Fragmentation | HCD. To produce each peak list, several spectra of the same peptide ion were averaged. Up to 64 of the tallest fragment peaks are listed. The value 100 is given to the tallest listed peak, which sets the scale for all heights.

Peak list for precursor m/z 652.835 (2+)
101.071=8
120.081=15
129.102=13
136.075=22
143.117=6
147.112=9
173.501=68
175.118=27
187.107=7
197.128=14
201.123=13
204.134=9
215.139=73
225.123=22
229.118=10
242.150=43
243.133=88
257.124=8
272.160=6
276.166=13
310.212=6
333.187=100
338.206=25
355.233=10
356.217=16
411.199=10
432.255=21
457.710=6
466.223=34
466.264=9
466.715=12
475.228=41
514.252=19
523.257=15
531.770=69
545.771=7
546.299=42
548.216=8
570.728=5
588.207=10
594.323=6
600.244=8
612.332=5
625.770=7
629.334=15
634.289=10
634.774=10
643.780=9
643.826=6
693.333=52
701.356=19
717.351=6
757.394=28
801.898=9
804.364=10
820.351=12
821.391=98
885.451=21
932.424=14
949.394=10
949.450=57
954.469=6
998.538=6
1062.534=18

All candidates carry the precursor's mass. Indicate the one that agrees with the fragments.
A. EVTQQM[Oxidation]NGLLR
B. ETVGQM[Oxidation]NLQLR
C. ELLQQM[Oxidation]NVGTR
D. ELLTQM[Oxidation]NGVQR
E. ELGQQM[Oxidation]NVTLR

It's C: ELLQQM[Oxidation]NVGTR. Matched ions (b and y): 2 for A, 1 for B, 15 for C, 7 for D and 4 for E.

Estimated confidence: firm, 99%
Annotation: 333.19 = y3+, 821.39 = y7+, 243.13 = b2+, 215.14 = a2+, 531.77 = y9++, 949.45 = y8+, 693.33 = y6+, 242.15 = internal LQ, 546.30 = y5+, 475.23 = y8++, 466.22 = y8-H2O++, 757.39 = y7-CH4SO+, 175.12 = y1+, 338.21 = b3-H2O+, 225.12 = b2-H2O+, 885.45 = y8-CH4SO+, 432.26 = y4+, 1062.53 = y9+, 356.22 = b3+, 629.33 = y6-CH4SO+, 523.26 = y9-NH3++, 932.42 = y8-NH3+, 276.17 = y2+, 466.72 = y8-NH3++, 804.36 = y7-NH3+, 355.23 = internal LLQ, 411.20 = y7++, 466.26 = b4-H2O+, 101.07 = imm(Q), 257.12 = internal QQ, 954.47 = b8-H2O+, 594.32 = b5-H2O+, 998.54 = y9-CH4SO+, 643.83 = precursor-H2O++, 612.33 = b5+